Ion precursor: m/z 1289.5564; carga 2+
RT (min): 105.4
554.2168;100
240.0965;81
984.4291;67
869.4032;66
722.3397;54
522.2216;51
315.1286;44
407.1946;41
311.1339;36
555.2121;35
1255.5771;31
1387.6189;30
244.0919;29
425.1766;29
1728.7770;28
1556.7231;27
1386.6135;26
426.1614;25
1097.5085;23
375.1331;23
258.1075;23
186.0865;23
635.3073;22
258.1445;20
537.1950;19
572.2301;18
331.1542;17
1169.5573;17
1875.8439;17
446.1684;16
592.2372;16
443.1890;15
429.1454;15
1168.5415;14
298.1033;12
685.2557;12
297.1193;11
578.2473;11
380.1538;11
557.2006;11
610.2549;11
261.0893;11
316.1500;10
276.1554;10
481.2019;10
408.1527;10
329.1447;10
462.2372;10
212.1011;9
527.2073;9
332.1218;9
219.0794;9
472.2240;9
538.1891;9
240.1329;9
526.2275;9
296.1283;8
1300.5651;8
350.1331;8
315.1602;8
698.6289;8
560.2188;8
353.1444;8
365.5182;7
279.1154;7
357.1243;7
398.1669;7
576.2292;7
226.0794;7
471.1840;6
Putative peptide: EQANEMFGDGIMSAIDFSLDMEK
Estimated confidence: 99%
Mods: none | Mass error: -3.5 ppm | Cleavages seen: 18 of 22 | Taxon: Nitrospira moscoviensis | Order taken from the database: E1-Q2, G8-D9, G10-I11, E22-K23
What each peak is: 276.16 [y2]; 407.19 [y3]; 522.22 [y4]; 635.31 [y5]; 722.34 [y6]; 869.40 [y7]; 984.43 [y8]; 1097.51 [y9]; 1168.54 [y10]; 1255.58 [y11]; 1386.61 [y12]; 1556.72 [y14]; 1728.78 [y16]; 1875.84 [y17]; 258.11 [b2]; 329.14 [b3]; 443.19 [b4]; 572.23 [b5]; 258.14 [y2-H2O]; 240.10 [b2-H2O]; 311.13 [b3-H2O]; 425.18 [b4-H2O]; 426.16 [b4-NH3]; 554.22 [b5-H2O]; 555.21 [b5-NH3]; 685.26 [b6-H2O]; 186.09 [AN internal]; 219.08 [MS internal]; 226.08 [NE-H2O internal]; 244.09 [NE internal]; 261.09 [EM internal]; 279.12 [MF internal]; 297.12 [ANE-H2O internal]; 315.13 [ANE internal]; 316.15 [SLD internal]; 332.12 [DFS-H2O internal]; 350.13 [DFS internal]; 357.12 [NEM-H2O internal]; 375.13 [NEM internal]; 446.17 [ANEM internal]; 1387.62 [y12 13C]

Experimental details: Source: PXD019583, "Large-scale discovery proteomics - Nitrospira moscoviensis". Sample source (organism): Nitrospira moscoviensis. Peptides were generated by digestion with trypsin. Instrument | Q Exactive.